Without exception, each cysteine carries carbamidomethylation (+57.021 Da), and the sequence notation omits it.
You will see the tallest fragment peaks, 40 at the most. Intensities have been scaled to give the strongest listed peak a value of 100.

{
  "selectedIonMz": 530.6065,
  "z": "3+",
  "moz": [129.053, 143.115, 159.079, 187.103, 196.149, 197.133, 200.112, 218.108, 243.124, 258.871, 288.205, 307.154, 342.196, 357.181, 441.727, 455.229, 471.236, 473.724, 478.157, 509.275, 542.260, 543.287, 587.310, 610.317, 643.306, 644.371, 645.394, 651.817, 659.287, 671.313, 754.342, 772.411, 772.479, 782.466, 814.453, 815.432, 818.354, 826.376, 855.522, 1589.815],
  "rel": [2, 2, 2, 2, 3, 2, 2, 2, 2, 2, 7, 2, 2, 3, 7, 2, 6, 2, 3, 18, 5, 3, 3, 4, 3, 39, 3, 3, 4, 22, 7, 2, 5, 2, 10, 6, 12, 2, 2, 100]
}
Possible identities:
1. NRAEAEM[Oxidation]KGAVELR: probable
Modifications: oxidation on M7
Elemental formula: C64H112N22O23S
Monoisotopic mass: 1588.7991 Da
Precursor mass error: -0.9 ppm
Share of listed intensity explained: 72%
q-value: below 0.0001
Source protein: Tektin (TEKT2, F1SV60)
Residues: 227-240
Measured neutral mass: 1588.798 Da
Interpreted peaks:
288.205  y2
644.371  y6
772.479  y7
342.196  b3
471.236  b4
542.260  b5
671.313  b6
818.354  b7
473.724  b8^2+
651.817  b12^2+
643.306  b12-17^2+
509.275  p-64^3+
1589.815  p
357.181  internal GAVE

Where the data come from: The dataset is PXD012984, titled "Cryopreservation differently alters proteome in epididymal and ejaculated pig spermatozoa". This one is from Sus scrofa domesticus. The study compares the proteome of fresh and frozen-thawed boar spermatozoa taken from the cauda epididymis and from the ejaculate of the same boars, which differ in how well they survive freezing. Four sperm sources (fresh and frozen-thawed, epididymal and ejaculated) were quantified by SWATH with three technical replicates each. Sample details: material: spermatozoa. The protein sample was treated with trypsin for digestion. Instrument used: TripleTOF 5600.